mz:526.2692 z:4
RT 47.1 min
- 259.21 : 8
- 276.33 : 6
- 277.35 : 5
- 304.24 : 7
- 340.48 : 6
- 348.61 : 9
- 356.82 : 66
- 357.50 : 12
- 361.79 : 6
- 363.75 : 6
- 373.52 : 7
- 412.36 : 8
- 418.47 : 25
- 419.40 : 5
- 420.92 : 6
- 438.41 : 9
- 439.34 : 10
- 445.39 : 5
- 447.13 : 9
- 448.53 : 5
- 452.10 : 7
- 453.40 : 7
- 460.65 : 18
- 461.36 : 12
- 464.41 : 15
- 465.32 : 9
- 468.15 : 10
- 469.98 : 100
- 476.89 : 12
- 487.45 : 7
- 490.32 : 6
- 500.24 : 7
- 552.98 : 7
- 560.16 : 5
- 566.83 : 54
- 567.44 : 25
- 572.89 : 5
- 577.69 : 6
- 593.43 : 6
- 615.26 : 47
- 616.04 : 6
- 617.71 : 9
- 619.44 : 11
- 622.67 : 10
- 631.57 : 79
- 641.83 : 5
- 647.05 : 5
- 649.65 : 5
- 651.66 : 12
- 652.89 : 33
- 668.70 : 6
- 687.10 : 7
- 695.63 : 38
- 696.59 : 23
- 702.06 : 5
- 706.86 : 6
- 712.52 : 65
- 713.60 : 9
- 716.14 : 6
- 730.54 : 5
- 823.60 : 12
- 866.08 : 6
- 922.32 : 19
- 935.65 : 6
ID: (+57.02)-VFDEFKPLVEEPQNLIK - more likely than not, 70% or anything else - less likely, 30%
Matched peaks: 276.33 -> a2, 304.24 -> b2, 356.82 -> y6²⁺, 373.52 -> y3, 412.36 -> b6²⁺, 476.89 -> y8-H2O²⁺, 487.45 -> y4, 566.83 -> b9²⁺, 615.26 -> y5, 622.67 -> b10-H2O²⁺, 631.57 -> b10²⁺, 712.52 -> y6, 713.60 -> y6 isotope, 823.60 -> b6 or y7-H2O, 922.32 -> b15²⁺

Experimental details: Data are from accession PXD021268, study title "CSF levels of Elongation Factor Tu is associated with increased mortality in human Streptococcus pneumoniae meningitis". Organism of origin: Homo sapiens. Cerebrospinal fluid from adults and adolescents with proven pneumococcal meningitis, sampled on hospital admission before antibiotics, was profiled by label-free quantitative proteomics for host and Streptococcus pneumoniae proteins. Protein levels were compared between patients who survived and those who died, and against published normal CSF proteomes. Experimental condition: material: cerebrospinal fluid; clinical group: pneumococcal meningitis; time: hospital admission, before antibiotics. The proteins had been digested by trypsin. The peptide ions were fragmented by CID; the mass spectrometer was LTQ Orbitrap. Fragments were measured at unit resolution, so match them within 0.5 m/z.